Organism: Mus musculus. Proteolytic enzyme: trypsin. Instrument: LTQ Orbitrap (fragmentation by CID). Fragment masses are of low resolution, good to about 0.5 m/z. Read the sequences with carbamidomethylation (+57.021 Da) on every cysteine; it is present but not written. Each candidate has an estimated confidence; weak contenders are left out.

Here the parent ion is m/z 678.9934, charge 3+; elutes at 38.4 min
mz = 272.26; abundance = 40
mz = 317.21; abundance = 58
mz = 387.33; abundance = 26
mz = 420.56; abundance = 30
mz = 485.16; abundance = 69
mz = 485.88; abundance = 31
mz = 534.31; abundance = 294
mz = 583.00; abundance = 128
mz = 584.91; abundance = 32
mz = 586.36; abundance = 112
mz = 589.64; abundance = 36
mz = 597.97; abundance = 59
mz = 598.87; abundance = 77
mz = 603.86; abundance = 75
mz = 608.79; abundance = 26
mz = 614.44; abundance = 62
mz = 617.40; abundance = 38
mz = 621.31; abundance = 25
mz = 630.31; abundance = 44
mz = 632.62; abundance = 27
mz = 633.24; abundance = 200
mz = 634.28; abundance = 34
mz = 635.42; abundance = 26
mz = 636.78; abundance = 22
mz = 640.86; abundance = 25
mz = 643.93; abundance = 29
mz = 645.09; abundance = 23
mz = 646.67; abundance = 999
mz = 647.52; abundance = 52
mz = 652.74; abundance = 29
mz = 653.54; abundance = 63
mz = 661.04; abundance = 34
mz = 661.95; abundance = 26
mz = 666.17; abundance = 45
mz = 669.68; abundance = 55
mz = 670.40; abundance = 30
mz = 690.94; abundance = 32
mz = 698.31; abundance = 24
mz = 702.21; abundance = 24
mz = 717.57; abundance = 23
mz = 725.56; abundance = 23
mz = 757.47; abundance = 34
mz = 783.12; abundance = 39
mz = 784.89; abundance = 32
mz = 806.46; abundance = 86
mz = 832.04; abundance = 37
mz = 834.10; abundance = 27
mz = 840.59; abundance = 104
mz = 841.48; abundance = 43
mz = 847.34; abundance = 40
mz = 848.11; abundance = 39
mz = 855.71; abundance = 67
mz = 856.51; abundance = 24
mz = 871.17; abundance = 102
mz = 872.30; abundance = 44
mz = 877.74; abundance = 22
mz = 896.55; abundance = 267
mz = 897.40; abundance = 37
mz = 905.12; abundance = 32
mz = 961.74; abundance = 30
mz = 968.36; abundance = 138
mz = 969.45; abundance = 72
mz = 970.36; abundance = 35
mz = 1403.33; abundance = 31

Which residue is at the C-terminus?
Residue: arginine (R).

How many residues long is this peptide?
The peptide is 17 residues long.

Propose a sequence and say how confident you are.
ILQEKLDQPVS(ph)APPS(ph)PR - 0.99

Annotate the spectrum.
| m/z | ion |
|---|---|
| 272.26 | y2 |
| 633.24 | y5 |
| 871.17 | y7 |
| 534.31 | y9^2+ |
| 905.12 | y15^2+ |
| 725.56 | b6 |
| 968.36 | b8 |
| 583.00 | b10^2+ |
| 387.33 | y7-H3PO4^2+ |
| 617.40 | b11-H3PO4^2+ |
| 652.74 | b12-H3PO4^2+ |
| 840.59 | b7 or y14^2+ |
| 646.67 | prec-H3PO4^3+ |
| 634.28 | y5 isotope |

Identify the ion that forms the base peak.
Ion: prec-H3PO4^3+. m/z: 646.67. Corresponds to the whole peptide after loss of phosphoric acid.